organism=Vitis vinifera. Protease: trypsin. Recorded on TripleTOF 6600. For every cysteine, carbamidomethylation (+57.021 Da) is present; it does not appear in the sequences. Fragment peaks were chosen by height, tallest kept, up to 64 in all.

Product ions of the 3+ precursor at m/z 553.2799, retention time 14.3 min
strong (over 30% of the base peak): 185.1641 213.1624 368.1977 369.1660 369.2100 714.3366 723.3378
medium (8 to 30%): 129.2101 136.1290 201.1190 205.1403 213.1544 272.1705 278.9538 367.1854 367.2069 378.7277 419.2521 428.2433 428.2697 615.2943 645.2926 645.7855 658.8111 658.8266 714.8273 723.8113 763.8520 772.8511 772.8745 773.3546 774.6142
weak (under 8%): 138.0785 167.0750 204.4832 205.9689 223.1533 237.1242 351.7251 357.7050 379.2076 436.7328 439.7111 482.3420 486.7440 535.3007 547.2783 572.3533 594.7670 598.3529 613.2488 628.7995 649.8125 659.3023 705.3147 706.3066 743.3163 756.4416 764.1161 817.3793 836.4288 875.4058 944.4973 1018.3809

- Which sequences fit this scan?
  LVESQETDRGDRPR, probability 99%

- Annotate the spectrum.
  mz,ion
272.1705,y2
428.2697,y3
756.4416,y6
378.7277,y6^2+
486.7440,y8^2+
615.2943,y10^2+
658.8111,y11^2+
723.3378,y12^2+
772.8745,y13^2+
213.1624,b2
649.8125,y11-H2O^2+
714.3366,y12-H2O^2+
714.8273,y12-NH3^2+
763.8520,y13-H2O^2+
185.1641,a2
547.2783,precursor-H2O^3+
659.3023,y11^2+ isotope

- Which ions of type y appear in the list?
  y2, y3, y6, y8, y10, y11, y12 and y13.